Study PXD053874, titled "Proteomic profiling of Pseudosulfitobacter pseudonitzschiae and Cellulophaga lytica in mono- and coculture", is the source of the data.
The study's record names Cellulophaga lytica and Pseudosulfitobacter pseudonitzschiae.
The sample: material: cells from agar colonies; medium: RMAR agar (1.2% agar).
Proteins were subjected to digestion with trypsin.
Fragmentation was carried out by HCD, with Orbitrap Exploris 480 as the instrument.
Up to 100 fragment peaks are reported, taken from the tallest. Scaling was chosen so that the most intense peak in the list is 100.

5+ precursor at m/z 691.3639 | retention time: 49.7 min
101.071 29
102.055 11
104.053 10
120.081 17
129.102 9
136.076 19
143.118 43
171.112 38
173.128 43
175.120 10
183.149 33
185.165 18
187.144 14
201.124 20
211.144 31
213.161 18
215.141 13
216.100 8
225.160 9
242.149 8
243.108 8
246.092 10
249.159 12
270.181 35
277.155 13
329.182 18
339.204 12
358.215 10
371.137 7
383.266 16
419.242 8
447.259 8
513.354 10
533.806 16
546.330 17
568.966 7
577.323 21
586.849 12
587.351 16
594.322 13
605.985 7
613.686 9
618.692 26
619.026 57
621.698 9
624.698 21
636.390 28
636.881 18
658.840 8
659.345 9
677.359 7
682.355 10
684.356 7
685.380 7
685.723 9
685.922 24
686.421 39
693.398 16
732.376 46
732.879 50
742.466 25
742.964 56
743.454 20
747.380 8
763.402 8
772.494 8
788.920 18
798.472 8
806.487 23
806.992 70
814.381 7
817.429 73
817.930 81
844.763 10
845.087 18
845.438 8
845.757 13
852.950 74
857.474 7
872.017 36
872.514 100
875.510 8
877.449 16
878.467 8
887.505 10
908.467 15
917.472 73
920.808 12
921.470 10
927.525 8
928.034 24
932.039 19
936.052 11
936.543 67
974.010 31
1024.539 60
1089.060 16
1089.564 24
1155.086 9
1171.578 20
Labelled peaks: 175.120 (y1), 513.354 (y4), 772.494 (y6), 887.505 (y7), 594.322 (y9(2+)), 658.840 (y10(2+)), 732.376 (y11(2+)), 788.920 (y12(2+)), 817.429 (y13(2+)), 852.950 (y14(2+)), 568.966 (y14(3+)), 917.472 (y15(2+)), 974.010 (y16(2+)), 1024.539 (y17(2+)), 1089.060 (y18(2+)), 920.808 (y23(3+)), 171.112 (b2), 270.181 (b3), 383.266 (b4), 546.330 (b5), 693.398 (b6), 908.467 (y15-H2O(2+)), 143.118 (a2), 242.149 (internal AGI), 339.204 (internal PIQ), 358.215 (internal FPI), 101.071 (Q immonium), 102.055 (E immonium), 104.053 (M immonium), 120.081 (F immonium), 136.076 (Y immonium), 659.345 (y10(2+) M+1), 732.879 (y11(2+) M+1), 817.930 (y13(2+) M+1), 1089.564 (y18(2+) M+1)
Ranked matches:
  AVVLYFPIQNMETLEAGIFEYHDKMPLKR - 0.99
PTMs: none; Calculated monoisotopic mass: 3451.7672 Da; Precursor mass error: +4.6 ppm; Cleavages seen: 19 of 28; Neutral mass: 3451.783 Da; Order not fixed by the main ion series: A1-V2, P7-M11, Y21-H22, K24-M25, P26-K28